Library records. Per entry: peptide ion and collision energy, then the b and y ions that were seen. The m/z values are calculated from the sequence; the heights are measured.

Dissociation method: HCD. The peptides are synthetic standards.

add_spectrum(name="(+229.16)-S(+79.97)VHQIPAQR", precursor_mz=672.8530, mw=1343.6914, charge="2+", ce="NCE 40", peakList={
    175.119: (94, "y(1)"),
    303.178: (6, "y(2)"),
    374.215: (4, "y(3)"),
    381.181: (14, "b(4)++"),
    397.169: (26, "b(1)"),
    425.238: (17, "y(7)++"),
    471.267: (100, "y(4)"),
    584.352: (36, "y(5)"),
    712.410: (38, "y(6)"),
    761.354: (8, "b(4)"),
    849.469: (43, "y(7)"),
    874.439: (5, "b(5)"),
    948.537: (21, "y(8)")
})

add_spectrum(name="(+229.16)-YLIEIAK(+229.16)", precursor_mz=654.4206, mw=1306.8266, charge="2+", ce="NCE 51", peakList={
    345.223: (1, "y(4)++"),
    376.276: (23, "y(1)"),
    393.234: (100, "b(1)"),
    447.313: (17, "y(2)"),
    506.318: (55, "b(2)"),
    560.397: (6, "y(3)"),
    619.402: (18, "b(3)"),
    689.440: (3, "y(4)"),
    748.444: (13, "b(4)"),
    802.524: (1, "y(5)")
})

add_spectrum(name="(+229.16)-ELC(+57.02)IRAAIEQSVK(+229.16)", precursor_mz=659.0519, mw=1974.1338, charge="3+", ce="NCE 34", peakList={
    359.213: (42, "b(1)"),
    376.276: (100, "y(1)"),
    451.260: (39, "b(5)++"),
    472.297: (17, "b(2)"),
    475.344: (30, "y(2)"),
    486.779: (6, "b(6)++"),
    522.297: (22, "b(7)++"),
    562.376: (50, "y(3)"),
    578.839: (15, "b(8)++"),
    615.872: (5, "y(9)++"),
    632.328: (28, "b(3)"),
    643.360: (80, "b(9)++"),
    672.414: (21, "y(10)++"),
    690.435: (57, "y(4)"),
    707.390: (22, "b(10)++"),
    745.412: (8, "b(4)"),
    750.906: (26, "b(11)++"),
    752.429: (13, "y(11)++"),
    800.440: (19, "b(12)++"),
    808.971: (34, "y(12)++"),
    819.477: (30, "y(5)"),
    901.513: (22, "b(5)"),
    932.561: (9, "y(6)"),
    1003.599: (6, "y(7)"),
    1074.636: (10, "y(8)")
})

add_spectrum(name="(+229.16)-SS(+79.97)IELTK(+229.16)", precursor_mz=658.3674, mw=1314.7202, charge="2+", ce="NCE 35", peakList={
    317.202: (92, "b(1)"),
    376.276: (100, "y(1)"),
    477.323: (89, "y(2)"),
    484.201: (42, "b(2)"),
    590.407: (94, "y(3)"),
    597.285: (8, "b(3)"),
    719.450: (90, "y(4)"),
    726.327: (31, "b(4)"),
    832.534: (88, "y(5)"),
    839.411: (12, "b(5)"),
    999.532: (3, "y(6)")
})

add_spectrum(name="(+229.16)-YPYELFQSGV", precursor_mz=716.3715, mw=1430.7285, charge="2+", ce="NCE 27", peakList={
    118.086: (5, "y(1)"),
    175.108: (9, "y(2)"),
    262.140: (18, "y(3)"),
    390.198: (11, "y(4)"),
    393.234: (11, "b(1)"),
    537.267: (8, "y(5)"),
    653.350: (8, "b(3)"),
    782.392: (52, "b(4)"),
    895.476: (100, "b(5)"),
    1042.545: (53, "b(6)"),
    1170.603: (20, "b(7)")
})

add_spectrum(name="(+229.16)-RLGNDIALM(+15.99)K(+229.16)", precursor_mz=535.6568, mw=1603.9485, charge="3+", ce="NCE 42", peakList={
    193.639: (2, "b(1)++"),
    335.714: (3, "b(4)++"),
    376.276: (13, "y(1)"),
    386.271: (2, "b(1)"),
    393.227: (100, "b(5)++"),
    449.769: (11, "b(6)++"),
    485.288: (15, "b(7)++"),
    523.311: (5, "y(2)"),
    541.830: (4, "b(8)++"),
    636.395: (2, "y(3)"),
    670.420: (2, "b(4)"),
    707.432: (2, "y(4)"),
    785.447: (10, "b(5)"),
    898.531: (3, "b(6)"),
    969.568: (4, "b(7)")
})

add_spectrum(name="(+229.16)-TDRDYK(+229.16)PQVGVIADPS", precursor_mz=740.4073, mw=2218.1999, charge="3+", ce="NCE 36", peakList={
    203.103: (100, "y(2)"),
    318.130: (11, "y(3)"),
    359.190: (7, "b(4)++"),
    446.245: (7, "b(2)"),
    602.346: (3, "b(3)"),
    619.351: (15, "b(6)++"),
    717.373: (8, "b(4)"),
    731.906: (18, "b(8)++"),
    781.441: (15, "b(9)++"),
    809.951: (46, "b(10)++"),
    859.486: (46, "b(11)++"),
    916.028: (18, "b(12)++"),
    951.546: (11, "b(13)++"),
    1009.060: (43, "b(14)++")
})

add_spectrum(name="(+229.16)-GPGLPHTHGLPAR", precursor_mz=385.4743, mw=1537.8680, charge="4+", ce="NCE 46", peakList={
    172.108: (8, "y(3)++"),
    175.119: (58, "y(1)"),
    246.156: (17, "y(2)"),
    287.192: (79, "b(1)"),
    325.690: (4, "y(6)++"),
    343.209: (40, "y(3)"),
    384.244: (15, "b(2)"),
    394.734: (1, "b(6)++"),
    441.266: (100, "b(3)"),
    456.293: (4, "y(4)"),
    513.314: (17, "y(5)"),
    554.350: (28, "b(4)"),
    650.373: (9, "y(6)"),
    751.421: (6, "y(7)")
})

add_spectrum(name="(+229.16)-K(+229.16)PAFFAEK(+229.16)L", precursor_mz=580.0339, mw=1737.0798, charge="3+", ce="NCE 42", peakList={
    132.102: (5, "y(1)"),
    294.218: (89, "b(1)++"),
    342.744: (19, "b(2)++"),
    378.263: (100, "b(3)++"),
    451.797: (96, "b(4)++"),
    489.360: (74, "y(2)"),
    525.331: (60, "b(5)++"),
    560.850: (38, "b(6)++"),
    587.428: (100, "b(1)"),
    618.402: (54, "y(3)"),
    625.371: (33, "b(7)++"),
    684.481: (4, "b(2)"),
    689.440: (79, "y(4)"),
    755.518: (13, "b(3)"),
    836.508: (46, "y(5)"),
    902.586: (14, "b(4)"),
    983.576: (19, "y(6)"),
    1049.655: (9, "b(5)"),
    1054.613: (10, "y(7)"),
    1120.692: (7, "b(6)"),
    1151.666: (65, "y(8)"),
    1249.734: (7, "b(7)")
})

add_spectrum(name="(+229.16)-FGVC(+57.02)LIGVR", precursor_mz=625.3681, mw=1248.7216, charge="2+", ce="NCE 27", peakList={
    175.119: (100, "y(1)"),
    331.209: (18, "y(3)"),
    377.239: (56, "b(1)"),
    444.293: (12, "y(4)"),
    533.328: (21, "b(3)"),
    557.377: (8, "y(5)"),
    693.359: (19, "b(4)"),
    717.408: (30, "y(6)"),
    806.443: (28, "b(5)"),
    816.476: (9, "y(7)"),
    873.497: (60, "y(8)"),
    919.527: (52, "b(6)"),
    976.549: (31, "b(7)"),
    1075.617: (46, "b(8)")
})